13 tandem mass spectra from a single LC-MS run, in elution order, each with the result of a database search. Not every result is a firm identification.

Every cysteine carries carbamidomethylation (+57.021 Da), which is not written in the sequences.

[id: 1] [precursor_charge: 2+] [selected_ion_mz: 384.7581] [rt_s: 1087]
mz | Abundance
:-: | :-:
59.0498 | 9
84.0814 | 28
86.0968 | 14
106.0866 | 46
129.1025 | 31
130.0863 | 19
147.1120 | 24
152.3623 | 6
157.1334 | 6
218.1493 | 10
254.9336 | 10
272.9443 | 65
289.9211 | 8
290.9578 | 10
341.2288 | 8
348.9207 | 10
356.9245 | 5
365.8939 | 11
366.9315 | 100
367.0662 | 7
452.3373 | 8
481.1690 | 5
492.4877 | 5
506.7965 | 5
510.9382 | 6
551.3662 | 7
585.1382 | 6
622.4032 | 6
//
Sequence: ALRPIAK
ID confidence: 90%
Interpreted peaks: immonium K-NH3 84.08, immonium L/I 86.10, y1-H2O 129.10, y1-NH3 130.09, y1 147.11, a2 157.13, y2 218.15, b3 341.23, b5 551.37, b6 622.40

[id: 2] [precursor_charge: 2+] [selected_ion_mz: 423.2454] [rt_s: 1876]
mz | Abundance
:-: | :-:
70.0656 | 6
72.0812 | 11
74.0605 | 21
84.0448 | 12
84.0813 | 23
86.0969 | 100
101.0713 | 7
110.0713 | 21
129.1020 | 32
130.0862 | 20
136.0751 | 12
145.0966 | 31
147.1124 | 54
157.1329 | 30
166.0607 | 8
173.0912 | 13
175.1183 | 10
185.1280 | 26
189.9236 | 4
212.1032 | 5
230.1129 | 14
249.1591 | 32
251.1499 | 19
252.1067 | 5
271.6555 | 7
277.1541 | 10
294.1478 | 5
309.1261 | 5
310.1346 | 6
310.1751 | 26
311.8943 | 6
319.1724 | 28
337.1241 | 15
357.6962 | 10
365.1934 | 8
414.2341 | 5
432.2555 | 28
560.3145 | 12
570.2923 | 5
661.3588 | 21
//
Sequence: LATQIGSR
ID confidence: 95%
Lower-ranked matches: AITQERK 5%
More than one sequence is compatible with the scan.
Interpreted peaks under the best match: immonium T 74.06, immonium Q-NH3 84.04, immonium L/I 86.10, immonium Q 101.07, a2 157.13, y1 175.12, b2 185.13, y5-H2O++ 271.66, y3 319.17, y7-H2O++ 357.70, b4 414.23, y4 432.26, y5 560.31, y6 661.36

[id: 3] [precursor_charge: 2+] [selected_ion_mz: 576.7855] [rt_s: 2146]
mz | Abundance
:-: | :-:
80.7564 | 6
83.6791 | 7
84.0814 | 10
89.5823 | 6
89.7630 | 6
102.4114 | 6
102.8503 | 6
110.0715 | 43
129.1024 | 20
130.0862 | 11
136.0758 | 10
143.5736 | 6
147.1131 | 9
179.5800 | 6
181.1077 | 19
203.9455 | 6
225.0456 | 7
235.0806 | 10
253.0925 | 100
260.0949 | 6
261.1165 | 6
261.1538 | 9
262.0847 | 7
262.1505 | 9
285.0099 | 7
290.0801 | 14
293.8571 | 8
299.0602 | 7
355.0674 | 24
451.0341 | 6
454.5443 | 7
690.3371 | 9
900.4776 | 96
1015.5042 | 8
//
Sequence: HDPLAVEESR
ID confidence: 90%
Interpreted peaks: immonium H 110.07, b2-H2O 235.08, b2 253.09, y2 262.15, y6 690.34, y8 900.48, y9 1015.50

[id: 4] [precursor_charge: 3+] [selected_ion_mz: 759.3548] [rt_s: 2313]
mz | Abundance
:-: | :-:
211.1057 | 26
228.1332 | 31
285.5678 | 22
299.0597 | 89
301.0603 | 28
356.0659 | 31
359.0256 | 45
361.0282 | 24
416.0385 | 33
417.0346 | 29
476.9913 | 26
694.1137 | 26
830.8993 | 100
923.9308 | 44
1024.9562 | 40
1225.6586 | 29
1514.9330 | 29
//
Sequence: INSDGEPEEGAASKIEKSDDGK
ID confidence: 60%
Interpreted peaks: b2-NH3 211.11, b2 228.13, y16++ 830.90, y18++ 923.93, y20++ 1024.96

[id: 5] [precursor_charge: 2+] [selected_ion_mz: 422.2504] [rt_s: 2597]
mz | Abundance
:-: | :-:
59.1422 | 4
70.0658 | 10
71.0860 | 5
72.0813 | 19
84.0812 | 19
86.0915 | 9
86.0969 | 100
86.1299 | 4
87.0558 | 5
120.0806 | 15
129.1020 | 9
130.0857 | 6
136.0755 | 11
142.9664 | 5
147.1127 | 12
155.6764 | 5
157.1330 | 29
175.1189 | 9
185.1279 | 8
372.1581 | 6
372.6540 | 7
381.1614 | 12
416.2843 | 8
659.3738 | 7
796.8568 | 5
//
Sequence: LANELGVK
ID confidence: 90%
Interpreted peaks: immonium V 72.08, immonium K-NH3 84.08, immonium L/I 86.10, immonium N 87.06, y1-H2O 129.10, y1-NH3 130.09, y1 147.11, a2 157.13, b2 185.13, y4 416.28, y6 659.37

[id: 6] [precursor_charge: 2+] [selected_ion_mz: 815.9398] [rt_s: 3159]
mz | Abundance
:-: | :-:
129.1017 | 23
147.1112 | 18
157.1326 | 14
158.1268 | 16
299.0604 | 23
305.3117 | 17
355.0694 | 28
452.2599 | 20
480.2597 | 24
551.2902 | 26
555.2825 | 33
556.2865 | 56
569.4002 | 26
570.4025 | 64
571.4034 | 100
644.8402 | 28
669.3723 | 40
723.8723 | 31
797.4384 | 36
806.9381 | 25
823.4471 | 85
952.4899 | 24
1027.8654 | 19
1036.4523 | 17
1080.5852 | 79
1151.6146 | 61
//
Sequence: AIASHAKEPFALGYR
ID confidence: 90%
Interpreted peaks: a2 157.13, a5 452.26, b5 480.26, b6 551.29, y11++ 644.84, y13++ 723.87, parent-H2O++ 806.94, y7 823.45, y8 952.49, y9 1080.59, y10 1151.61

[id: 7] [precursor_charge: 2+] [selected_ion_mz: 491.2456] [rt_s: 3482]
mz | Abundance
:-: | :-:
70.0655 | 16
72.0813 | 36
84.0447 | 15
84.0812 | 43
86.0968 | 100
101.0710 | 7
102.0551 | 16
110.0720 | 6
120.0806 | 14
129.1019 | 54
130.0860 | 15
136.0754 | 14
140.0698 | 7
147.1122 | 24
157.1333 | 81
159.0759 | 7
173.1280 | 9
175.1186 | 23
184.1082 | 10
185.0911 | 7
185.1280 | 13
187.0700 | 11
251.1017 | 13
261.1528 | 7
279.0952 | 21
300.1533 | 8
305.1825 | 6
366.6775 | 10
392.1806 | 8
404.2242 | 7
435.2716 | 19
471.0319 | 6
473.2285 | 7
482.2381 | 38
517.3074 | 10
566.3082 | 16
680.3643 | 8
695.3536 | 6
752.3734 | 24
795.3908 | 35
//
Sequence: QTGEMFIR
ID confidence: 99%
Interpreted peaks: immonium E-H2O 84.04, immonium L/I 86.10, a1 101.07, immonium E 102.06, immonium F 120.08, y1 175.12, y3 435.27, parent-H2O++ 482.24, y4 566.31, y5 695.35, y6 752.37

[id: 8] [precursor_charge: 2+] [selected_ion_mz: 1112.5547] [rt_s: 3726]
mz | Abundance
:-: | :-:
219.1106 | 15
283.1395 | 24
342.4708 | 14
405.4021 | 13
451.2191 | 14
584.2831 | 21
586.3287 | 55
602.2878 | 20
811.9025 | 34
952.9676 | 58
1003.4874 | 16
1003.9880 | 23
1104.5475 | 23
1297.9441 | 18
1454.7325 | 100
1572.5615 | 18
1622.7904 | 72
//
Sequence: FATPANPAPQLSEQGEPGKER
ID confidence: 90%
Interpreted peaks: b2 219.11, int PAN 283.14, b6-H2O 584.28, y5 586.33, b6 602.29, y15++ 811.90, y18++ 952.97, y19++ 1003.49, y19++ iso1 1003.99, y15 1622.79

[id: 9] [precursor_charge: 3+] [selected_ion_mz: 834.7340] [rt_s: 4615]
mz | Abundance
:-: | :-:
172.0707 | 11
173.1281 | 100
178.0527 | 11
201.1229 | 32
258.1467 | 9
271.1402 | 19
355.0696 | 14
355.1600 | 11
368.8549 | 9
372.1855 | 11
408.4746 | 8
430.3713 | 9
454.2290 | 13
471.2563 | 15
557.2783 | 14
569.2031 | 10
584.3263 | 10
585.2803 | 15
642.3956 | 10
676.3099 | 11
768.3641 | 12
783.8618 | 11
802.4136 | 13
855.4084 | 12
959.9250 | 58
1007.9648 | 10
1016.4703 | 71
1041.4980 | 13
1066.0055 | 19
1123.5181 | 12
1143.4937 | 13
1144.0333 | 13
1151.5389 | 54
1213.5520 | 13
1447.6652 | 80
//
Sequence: TVGNVIGNYHPHGDSSVYEAMVR
ID confidence: 90%
Interpreted peaks: int GN 172.07, a2 173.13, b2 201.12, b3 258.15, int VGN 271.14, b4-NH3 355.16, b4 372.19, b5-NH3 454.23, b5 471.26, y6 768.36, y14-H2O++ 783.86, y17++ 959.93, y18-NH3++ 1007.96, y18++ 1016.47, y9 1041.50, y19++ 1066.01, y21++ 1151.54, y11 1213.55, y13 1447.67

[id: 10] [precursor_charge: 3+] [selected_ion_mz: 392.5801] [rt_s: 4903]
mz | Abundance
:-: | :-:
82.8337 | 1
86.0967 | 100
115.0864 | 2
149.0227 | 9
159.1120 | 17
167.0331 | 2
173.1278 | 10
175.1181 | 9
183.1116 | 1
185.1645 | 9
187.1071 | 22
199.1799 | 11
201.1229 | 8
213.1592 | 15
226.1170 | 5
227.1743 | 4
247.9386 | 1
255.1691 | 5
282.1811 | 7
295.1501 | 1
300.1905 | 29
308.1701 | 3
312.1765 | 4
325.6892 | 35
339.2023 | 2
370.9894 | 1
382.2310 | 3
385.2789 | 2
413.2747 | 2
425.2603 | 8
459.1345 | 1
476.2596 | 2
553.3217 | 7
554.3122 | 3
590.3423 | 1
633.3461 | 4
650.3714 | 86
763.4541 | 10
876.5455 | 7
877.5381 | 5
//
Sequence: ISVLIPQLHR
ID confidence: 99%
Interpreted peaks: immonium L/I 86.10, int SV-CO 159.11, a2 173.13, y1 175.12, b2-H2O 183.11, int VL-CO 185.16, int SV 187.11, int LI-CO 199.18, b2 201.12, int VL 213.16, int PQ 226.12, int LI 227.17, b3-H2O 282.18, y2-NH3 295.15, b3 300.19, y2 312.18, y5++ 325.69, int IPQ 339.20, y6++ 382.23, a4 385.28, b4 413.27, y3 425.26, int PQLH 476.26, y4 553.32, y5-NH3 633.35, y5 650.37, y6 763.45, y7 876.55

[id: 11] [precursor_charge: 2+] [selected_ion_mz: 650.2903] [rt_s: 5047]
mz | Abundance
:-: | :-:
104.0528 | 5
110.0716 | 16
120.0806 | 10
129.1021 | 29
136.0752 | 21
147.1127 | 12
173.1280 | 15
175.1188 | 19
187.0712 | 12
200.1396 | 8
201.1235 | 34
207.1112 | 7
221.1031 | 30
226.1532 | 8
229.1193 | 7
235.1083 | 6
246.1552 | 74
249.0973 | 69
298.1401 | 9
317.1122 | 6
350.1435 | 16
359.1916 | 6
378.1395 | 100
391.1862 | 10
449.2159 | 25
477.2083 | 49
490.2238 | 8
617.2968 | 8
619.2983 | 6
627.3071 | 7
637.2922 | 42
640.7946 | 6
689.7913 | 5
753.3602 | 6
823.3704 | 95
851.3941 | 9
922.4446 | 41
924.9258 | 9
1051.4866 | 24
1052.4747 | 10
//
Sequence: [-17.0265]-QHEVWFEDAR
ID confidence: 99%
Interpreted peaks: immonium H 110.07, immonium F 120.08, y1 175.12, int DA 187.07, int EV-CO 201.12, a2 221.10, int EV 229.12, y2 246.16, b2 249.10, a3 350.14, b3 378.14, a4 449.22, b4 477.21, y4 490.22, y5 637.29, y6 823.37, y7 922.44, y8 1051.49

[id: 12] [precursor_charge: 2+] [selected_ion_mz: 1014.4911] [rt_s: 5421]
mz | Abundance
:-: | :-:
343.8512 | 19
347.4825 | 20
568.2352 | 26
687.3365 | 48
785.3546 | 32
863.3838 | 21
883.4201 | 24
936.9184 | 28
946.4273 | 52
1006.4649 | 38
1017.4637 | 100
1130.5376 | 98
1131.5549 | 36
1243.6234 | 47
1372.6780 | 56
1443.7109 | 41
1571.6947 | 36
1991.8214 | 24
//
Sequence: GVADNQAEIIACVGNFHGR
ID confidence: 90%
Interpreted peaks: b6-NH3 568.24, y6 687.34, b8 785.35, y8 946.43, y9 1017.46, y10 1130.54, y11 1243.62, y12 1372.68, y13 1443.71

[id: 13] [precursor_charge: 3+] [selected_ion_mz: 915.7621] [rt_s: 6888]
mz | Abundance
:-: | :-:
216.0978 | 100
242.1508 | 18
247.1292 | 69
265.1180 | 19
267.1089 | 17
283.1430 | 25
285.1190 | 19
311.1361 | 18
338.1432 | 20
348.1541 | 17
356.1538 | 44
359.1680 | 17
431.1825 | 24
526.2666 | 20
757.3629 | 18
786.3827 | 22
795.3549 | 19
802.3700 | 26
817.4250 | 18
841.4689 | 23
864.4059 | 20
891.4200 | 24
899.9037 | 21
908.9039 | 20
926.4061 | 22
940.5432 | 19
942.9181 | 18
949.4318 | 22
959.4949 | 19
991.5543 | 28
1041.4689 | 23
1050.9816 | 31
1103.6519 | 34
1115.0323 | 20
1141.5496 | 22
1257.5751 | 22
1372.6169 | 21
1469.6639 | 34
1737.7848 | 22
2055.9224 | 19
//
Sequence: NTSAGIDTTSMFSRPSYVTTYFAVE
ID confidence: 60%
Interpreted peaks: b2 216.10, int AGI 242.15, y2 247.13, b3-H2O 285.12, int PSY 348.15, b4-H2O 356.15, b5 431.18, b6-H2O 526.27, b17-H2O++ 899.90, b17++ 908.90, b18-H2O++ 949.43, b20-NH3++ 1050.98, b14 1469.66

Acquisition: The analysed material came from Bacillus atrophaeus ATCC 9372. Experimental condition: strain: ATCC 9372; material: spores; extract: SDS-PAGE single band, trypsin digest. Cleaved with trypsin. Data were collected on Q Exactive HF.